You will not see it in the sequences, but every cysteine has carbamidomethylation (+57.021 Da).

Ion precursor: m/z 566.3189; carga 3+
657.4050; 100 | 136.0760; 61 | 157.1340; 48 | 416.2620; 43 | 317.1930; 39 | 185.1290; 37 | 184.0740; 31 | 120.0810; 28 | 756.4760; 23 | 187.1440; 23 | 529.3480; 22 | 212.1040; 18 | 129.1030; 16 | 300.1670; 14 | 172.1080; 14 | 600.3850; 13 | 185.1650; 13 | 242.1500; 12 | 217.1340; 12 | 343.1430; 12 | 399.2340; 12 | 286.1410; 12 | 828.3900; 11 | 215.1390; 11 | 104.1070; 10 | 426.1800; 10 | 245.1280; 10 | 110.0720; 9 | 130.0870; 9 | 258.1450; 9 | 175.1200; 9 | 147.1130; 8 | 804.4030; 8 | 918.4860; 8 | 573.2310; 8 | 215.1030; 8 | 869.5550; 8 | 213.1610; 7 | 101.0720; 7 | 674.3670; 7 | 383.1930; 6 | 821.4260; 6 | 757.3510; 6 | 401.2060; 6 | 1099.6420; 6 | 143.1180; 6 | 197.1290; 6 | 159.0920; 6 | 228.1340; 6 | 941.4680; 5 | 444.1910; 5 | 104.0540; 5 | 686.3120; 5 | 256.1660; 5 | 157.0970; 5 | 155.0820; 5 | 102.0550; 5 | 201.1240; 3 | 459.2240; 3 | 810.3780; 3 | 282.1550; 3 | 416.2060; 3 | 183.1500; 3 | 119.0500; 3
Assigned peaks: imm(E) 102.0550 | imm(M) 104.0540 | internal VG-CO 129.1030 | internal VG 157.0970 | a2 157.1340 | y1-NH3 172.1080 | b2 185.1290 | internal LV-CO 185.1650 | internal PN 212.1040 | internal LV 213.1610 | internal VGA 228.1340 | internal GAL 242.1500 | b3 256.1660 | y3-NH3 300.1670 | y3 317.1930 | internal PNM 343.1430 | y4-NH3 399.2340 | y4 416.2620 | internal PNMT 444.1910 | y5 529.3480 | internal PNMTE 573.2310 | y6 600.3850 | y7 657.4050 | y8 756.4760 | b8-H2O 810.3780 | b8 828.3900 | y9 869.5550 | b9 941.4680 | y11 1099.6420
ID: AIAPNMTELVGALVGAR(+14.02) (confidence 0.75); alternatively none of these (confidence 0.25)
Neutral mass: 1695.935 Da

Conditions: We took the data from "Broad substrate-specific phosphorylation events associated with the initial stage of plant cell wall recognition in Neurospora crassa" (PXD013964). The sample comes from Neurospora crassa. Cleaved with trypsin. Run on Q Exactive.